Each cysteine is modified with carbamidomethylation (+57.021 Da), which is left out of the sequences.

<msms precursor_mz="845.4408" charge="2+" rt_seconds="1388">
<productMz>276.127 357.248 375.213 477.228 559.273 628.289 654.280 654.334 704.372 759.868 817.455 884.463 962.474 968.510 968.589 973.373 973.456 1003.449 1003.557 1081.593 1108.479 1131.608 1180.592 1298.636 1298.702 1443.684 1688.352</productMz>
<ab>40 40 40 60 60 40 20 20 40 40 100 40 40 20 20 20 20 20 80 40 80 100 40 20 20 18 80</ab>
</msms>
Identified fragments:
- 559.273: b6
- 704.372: y7
- 817.455: y8
- 968.510: b10-H2O
- 1003.557: y10
- 1081.593: b11-H2O
- 1131.608: y11
Rank 1: VSASDVQSVILNGGSTR - 0.90
Elemental formula: C69H120N22O27 | Precursor mass error: -1.3 ppm | Matched intensity: 38% | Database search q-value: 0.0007 | Measured neutral mass: 1688.867 Da

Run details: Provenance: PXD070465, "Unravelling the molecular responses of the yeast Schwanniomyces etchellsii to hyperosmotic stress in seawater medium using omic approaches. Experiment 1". Sample conditions: organism: Schwanniomyces etchellsii; strain: CECT 11406; material: yeast cells. The protein sample was treated with trypsin for digestion. Instrument of acquisition: TripleTOF 6600+.